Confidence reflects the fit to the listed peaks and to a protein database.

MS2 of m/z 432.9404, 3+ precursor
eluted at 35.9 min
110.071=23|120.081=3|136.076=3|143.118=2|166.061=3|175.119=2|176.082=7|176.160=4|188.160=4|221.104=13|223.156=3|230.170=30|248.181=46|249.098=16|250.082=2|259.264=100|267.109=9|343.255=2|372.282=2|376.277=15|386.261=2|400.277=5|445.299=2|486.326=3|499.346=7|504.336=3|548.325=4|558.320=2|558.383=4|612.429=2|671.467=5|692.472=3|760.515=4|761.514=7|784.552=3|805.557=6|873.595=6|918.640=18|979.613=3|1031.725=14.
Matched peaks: imm. H = 110.071; cleaved tag = 230.170; a2 = 372.282; y1 = 376.277; b2 = 400.277; b3 = 499.346; y3 = 548.325; b4 = 612.429
Best match: [TMT6plex]-GIVIHGDK[TMT6plex]
Confidence: 0.90
Next best: nothing close
Modified residues: a TMT 6/10/11-plex tag on the N-terminus and a TMT 6/10/11-plex tag on K8; Calculated monoisotopic mass: 1295.7967 Da; Error: +2.0 ppm; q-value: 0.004; From protein: Bifunctional riboflavin kinase/FMN adenylyltransferase (ribC, P54575); Protein's organism: Bacillus subtilis; Residues whose order the peaks leave open: G1-I2, G6-D7

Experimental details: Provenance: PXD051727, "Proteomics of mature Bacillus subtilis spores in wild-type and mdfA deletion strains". Sample from Bacillus subtilis PY79. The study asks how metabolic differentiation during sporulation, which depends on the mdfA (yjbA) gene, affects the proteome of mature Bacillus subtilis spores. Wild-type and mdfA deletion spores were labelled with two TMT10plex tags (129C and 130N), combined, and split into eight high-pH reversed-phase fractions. Experimental condition: strain: PY79; material: mature spores; extract: high pH reversed-phase peptide fraction; fraction: 5. The protease here was trypsin. MS/MS acquired on Orbitrap Fusion.